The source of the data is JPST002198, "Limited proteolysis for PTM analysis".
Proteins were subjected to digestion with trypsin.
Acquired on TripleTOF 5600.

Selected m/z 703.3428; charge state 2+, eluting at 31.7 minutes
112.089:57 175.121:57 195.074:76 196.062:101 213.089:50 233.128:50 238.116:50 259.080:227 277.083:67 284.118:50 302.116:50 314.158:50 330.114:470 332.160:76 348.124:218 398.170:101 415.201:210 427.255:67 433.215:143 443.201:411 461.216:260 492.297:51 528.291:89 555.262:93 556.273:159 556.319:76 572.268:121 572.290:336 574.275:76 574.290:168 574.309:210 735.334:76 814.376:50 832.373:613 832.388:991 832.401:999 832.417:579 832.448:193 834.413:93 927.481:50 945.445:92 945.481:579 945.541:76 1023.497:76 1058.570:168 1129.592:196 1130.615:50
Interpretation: EM[Oxidation]ALLPYPGQDR
Probability correct: 99%
Calculated mass: 1404.6708 Da; Share of listed intensity explained: 51%; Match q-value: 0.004; Residues whose order the peaks leave open: E1-M2, P8-D11
Marked peaks: 175.121: y1, 572.268: y5, 735.334: y6, 832.401: y7, 945.481: y8, 1058.570: y9, 1129.592: y10, 277.083: b2, 348.124: b3, 574.290: b5, 834.413: b7, 555.262: y5-NH3, 814.376: y7-H2O, 927.481: y8-H2O, 213.089: b2-CH4SO, 259.080: b2-H2O, 330.114: b3-H2O, 443.201: b4-H2O, 556.273: b5-H2O, 398.170: int(PGQD), 415.201: int(PYPG), 112.089: immonium R-NH3